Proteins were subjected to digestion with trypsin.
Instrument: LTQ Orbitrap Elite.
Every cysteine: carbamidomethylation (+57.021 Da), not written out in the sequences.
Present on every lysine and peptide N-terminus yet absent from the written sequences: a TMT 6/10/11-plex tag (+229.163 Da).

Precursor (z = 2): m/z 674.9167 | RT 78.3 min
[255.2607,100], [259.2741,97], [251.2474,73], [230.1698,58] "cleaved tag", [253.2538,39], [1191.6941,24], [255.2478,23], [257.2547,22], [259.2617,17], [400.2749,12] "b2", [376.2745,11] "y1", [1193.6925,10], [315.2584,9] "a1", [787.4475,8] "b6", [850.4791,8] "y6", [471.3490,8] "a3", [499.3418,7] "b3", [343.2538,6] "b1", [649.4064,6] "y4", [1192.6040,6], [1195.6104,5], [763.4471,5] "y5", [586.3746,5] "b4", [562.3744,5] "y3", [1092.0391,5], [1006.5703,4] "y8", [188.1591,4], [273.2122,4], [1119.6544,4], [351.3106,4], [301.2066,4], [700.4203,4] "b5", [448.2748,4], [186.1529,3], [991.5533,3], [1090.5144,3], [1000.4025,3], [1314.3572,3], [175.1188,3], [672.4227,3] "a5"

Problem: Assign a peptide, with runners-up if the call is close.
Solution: LGVSNSSVK - 0.99

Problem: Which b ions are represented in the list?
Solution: b1, b2, b3, b4, b5 and b6.

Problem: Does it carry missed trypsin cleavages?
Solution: None present.